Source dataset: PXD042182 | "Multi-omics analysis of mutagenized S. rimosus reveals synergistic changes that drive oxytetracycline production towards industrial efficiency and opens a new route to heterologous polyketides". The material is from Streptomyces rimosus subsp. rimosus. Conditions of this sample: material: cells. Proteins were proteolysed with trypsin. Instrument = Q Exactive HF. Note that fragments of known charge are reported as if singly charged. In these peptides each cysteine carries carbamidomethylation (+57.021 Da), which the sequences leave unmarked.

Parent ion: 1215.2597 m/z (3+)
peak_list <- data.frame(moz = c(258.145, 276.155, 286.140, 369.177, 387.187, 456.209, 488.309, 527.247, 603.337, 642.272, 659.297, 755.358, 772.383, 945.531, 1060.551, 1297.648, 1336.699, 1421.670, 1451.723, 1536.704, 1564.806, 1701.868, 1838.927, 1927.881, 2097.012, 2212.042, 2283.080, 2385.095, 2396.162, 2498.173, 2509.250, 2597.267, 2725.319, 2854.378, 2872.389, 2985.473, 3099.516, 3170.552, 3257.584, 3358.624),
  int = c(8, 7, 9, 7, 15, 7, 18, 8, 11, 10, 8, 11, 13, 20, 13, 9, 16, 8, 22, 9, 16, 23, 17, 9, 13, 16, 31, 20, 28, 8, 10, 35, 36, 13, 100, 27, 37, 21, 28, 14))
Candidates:
#1 GDITSANIFESILADEEHHIDYLDTQLDLVEK 0.99
Modifications: none
Elemental formula: C160H247N39O58
Calculated monoisotopic mass: 3642.7577 Da
Explained intensity: 87%
Bond coverage: 22 of 31
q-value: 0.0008
Species: Streptomyces rimosus
Measured neutral mass: 3642.757 Da
Fragment matches:
a(3) 258.145
y(2) 276.155
b(3) 286.140
b(4)-H2O 369.177
b(4) 387.187
b(5)-H2O 456.209
y(4) 488.309
b(6)-H2O 527.247
y(5) 603.337
b(7)-NH3 642.272
b(7) 659.297
b(8)-NH3 755.358
b(8) 772.383
y(8) 945.531
y(9) 1060.551
y(11) 1336.699
y(12) 1451.723
y(13) 1564.806
y(14) 1701.868
y(15) 1838.927
y(17) 2097.012
y(18) 2212.042
y(19) 2283.080
y(20) 2396.162
y(21) 2509.250
y(23) 2725.319
y(24)-H2O 2854.378
y(24) 2872.389
y(25) 2985.473
y(26) 3099.516
y(27) 3170.552
y(28) 3257.584
y(29) 3358.624